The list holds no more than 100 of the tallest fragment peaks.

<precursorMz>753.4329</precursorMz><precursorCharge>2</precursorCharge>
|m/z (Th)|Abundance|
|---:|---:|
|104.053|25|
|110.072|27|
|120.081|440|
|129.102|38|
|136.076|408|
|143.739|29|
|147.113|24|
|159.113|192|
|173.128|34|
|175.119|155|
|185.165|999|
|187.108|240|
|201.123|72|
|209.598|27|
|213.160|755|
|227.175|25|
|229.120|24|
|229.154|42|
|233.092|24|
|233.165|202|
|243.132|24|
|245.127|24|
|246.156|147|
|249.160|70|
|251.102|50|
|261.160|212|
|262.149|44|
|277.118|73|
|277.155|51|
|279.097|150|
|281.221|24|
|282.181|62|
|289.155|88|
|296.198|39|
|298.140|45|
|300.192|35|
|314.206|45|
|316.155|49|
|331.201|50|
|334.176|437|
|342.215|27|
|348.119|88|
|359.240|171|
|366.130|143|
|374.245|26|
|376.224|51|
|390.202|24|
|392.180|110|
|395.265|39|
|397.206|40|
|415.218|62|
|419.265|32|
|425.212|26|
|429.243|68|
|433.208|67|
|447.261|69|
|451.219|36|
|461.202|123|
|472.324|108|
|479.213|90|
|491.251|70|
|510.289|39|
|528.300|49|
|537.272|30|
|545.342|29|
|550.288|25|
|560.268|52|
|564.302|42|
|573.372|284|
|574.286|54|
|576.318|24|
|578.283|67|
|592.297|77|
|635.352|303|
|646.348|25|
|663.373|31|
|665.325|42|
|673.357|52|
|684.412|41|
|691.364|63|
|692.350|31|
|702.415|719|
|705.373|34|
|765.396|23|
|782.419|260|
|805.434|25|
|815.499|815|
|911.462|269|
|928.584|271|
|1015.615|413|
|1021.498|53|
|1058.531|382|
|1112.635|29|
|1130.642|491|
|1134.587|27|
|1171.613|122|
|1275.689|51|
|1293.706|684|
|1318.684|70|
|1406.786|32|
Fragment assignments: 175.119: y1 +R, 246.156: y2 +A, 359.240: y3 +L, 472.324: y4 +I, 573.372: y5 +T, 702.415: y6 +E, 815.499: y7 +I, 928.584: y8 +L, 1015.615: y9 +S, 1130.642: y10 +D, 1293.706: y11 +Y, 1406.786: y12 +L, 213.160: b2 +VL, 376.224: b3 +Y, 491.251: b4 +D, 578.283: b5 +S, 691.364: b6 +L, 342.215: y3-NH3, 1112.635: y10-H2O, 1275.689: y11-H2O, 560.268: b5-H2O, 673.357: b6-H2O, 185.165: a2, 550.288: a5, 663.373: a6, 173.128: internal SL-CO, 201.123: internal SL, 227.175: internal LI, 243.132: internal IE, 249.160: internal LY-CO, 251.102: internal YD-CO, 277.155: internal LY, 279.097: internal YD, 296.198: internal SLI-H2O, 314.206: internal SLI, 348.119: internal YDS-H2O, 366.130: internal YDS, 392.180: internal LYD, 479.213: internal LYDS, 136.076: imm Y
Peptide: VLYDSLIETILAR (near certain, 99%)
Calculated mass: 1504.8501 Da
Matched intensity: 61%
Cleavages seen: 12 of 12
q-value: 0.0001
Measured neutral mass: 1504.851 Da
Residues the ladder does not order: none

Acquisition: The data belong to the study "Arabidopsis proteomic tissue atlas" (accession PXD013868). Organism of origin: Arabidopsis thaliana. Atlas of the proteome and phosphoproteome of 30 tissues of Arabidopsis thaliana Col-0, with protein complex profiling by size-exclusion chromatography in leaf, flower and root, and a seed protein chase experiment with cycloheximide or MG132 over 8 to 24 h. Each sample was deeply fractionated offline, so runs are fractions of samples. Experimental condition: strain: Columbia-0; genotype: wild type. Enzyme: trypsin. Precursors were fragmented using HCD; instrument: Q Exactive HF.